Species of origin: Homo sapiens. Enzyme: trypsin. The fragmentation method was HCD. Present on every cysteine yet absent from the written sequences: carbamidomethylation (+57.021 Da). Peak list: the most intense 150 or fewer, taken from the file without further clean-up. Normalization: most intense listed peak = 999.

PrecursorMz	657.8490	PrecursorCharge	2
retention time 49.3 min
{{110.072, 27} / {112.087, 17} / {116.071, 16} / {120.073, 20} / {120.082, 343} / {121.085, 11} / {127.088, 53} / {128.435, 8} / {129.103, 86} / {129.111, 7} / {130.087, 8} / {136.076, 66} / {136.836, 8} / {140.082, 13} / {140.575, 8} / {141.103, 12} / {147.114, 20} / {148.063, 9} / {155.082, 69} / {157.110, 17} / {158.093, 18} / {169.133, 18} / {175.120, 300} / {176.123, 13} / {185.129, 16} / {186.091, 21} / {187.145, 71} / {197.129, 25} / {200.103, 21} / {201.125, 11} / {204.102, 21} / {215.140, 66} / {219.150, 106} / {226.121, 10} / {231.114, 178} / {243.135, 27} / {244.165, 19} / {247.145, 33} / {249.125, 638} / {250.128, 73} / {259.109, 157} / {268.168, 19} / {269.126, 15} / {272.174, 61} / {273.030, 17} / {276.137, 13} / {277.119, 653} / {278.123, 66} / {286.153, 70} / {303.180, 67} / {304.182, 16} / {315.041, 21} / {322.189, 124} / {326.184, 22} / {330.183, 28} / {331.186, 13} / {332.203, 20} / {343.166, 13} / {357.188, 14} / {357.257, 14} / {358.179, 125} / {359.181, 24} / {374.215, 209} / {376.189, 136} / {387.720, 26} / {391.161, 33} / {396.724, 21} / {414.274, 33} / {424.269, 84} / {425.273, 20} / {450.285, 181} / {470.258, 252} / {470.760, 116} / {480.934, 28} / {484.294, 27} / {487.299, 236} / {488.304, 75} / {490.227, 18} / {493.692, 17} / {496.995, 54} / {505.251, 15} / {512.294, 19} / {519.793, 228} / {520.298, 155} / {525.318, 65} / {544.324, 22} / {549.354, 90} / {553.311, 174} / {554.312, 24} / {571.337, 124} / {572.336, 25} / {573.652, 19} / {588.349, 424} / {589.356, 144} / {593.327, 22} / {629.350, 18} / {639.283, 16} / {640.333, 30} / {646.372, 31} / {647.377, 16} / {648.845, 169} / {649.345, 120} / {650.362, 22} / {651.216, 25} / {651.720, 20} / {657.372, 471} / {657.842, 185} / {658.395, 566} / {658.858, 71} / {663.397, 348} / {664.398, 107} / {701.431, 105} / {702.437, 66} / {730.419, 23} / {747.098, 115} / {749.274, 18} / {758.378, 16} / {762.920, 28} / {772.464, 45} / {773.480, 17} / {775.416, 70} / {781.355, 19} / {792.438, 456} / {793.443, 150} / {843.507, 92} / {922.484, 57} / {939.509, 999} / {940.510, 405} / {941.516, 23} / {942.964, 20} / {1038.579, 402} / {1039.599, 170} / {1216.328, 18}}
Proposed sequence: EFVFENVKFR (0.99)
PTMs: none
Chemical formula: C63H91N15O16
Theoretical neutral mass: 1313.6768 Da
Precursor mass error: +5.0 ppm
Protein: Inositol polyphosphate 5-phosphatase OCRL (OCRL, Q01968)
Precursor neutral mass: 1313.683 Da
Identified fragments: 175.120 (y1 +R) | 322.189 (y2 +F) | 450.285 (y3 +K) | 549.354 (y4 +V) | 663.397 (y5 +N) | 332.203 (y5++) | 792.438 (y6 +E) | 396.724 (y6++) | 939.509 (y7 +F) | 470.258 (y7++) | 1038.579 (y8 +V) | 519.793 (y8++) | 593.327 (y9++ +F) | 277.119 (b2 +EF) | 376.189 (b3 +V) | 157.110 (y1-H2O) | 158.093 (y1-NH3) | 646.372 (y5-NH3) | 775.416 (y6-NH3) | 387.720 (y6-H2O++) | 922.484 (y7-NH3) | 259.109 (b2-H2O) | 358.179 (b3-H2O) | 505.251 (b4-H2O) | 249.125 (a2) | 648.845 (precursor-H2O++) | 219.150 (FV-CO internal) | 247.145 (FV internal) | 343.166 (ENV internal) | 391.161 (FEN internal) | 112.087 (R-NH3 immonium) | 120.082 (F immonium) | 121.085 (F immonium M+1) | 176.123 (y1 M+1) | 250.128 (a2 M+1) | 278.123 (b2 M+1) | 359.181 (b3-H2O M+1) | 470.760 (y7++ M+1) | 520.298 (y8++ M+1) | 647.377 (y5-NH3 M+1) | 649.345 (precursor-H2O++ M+1) | 664.398 (y5 M+1) | 793.443 (y6 M+1) | 940.510 (y7 M+1) | 941.516 (y7 M+2)